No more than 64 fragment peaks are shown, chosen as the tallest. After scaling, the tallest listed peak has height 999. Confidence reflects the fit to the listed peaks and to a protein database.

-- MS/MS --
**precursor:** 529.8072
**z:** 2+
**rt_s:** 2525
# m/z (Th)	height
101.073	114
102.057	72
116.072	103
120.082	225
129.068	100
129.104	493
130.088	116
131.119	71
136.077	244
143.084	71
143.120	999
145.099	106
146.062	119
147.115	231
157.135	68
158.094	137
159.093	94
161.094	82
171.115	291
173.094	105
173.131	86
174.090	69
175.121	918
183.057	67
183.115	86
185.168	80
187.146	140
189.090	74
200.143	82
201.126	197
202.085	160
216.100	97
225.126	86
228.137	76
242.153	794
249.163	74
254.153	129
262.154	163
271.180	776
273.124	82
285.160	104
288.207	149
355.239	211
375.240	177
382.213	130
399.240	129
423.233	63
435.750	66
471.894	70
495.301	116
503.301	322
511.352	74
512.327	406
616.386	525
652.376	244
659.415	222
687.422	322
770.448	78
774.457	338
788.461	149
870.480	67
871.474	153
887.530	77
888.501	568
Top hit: GINSALQLSR (prob. 99%)
Mods: none
Calculated monoisotopic mass: 1057.5880 Da
Intensity explained: 55%
Measured neutral mass: 1057.600 Da
Interpreted peaks:
| m/z | ion |
|---|---|
| 175.121 | y1 |
| 262.154 | y2 |
| 375.240 | y3 |
| 503.301 | y4 |
| 616.386 | y5 |
| 687.422 | y6 |
| 774.457 | y7 |
| 888.501 | y8 |
| 171.115 | b2 |
| 285.160 | b3 |
| 158.094 | y1-NH3 |
| 871.474 | y8-NH3 |
| 435.750 | y8-H2O^2+ |
| 143.120 | a2 |
| 173.131 | int LS-CO |
| 174.090 | int NS-CO |
| 183.115 | int LS-H2O |
| 200.143 | int IN-CO |
| 201.126 | int LS |
| 202.085 | int NS |
| 228.137 | int IN |
| 242.153 | int LQ |
| 273.124 | int NSA |
| 355.239 | int LQL |
| 101.073 | immonium Q |

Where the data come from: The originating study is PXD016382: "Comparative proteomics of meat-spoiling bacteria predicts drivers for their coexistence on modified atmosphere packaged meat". Digested with trypsin. Mass spectrometer: Q Exactive HF-X. Fragmentation method: HCD.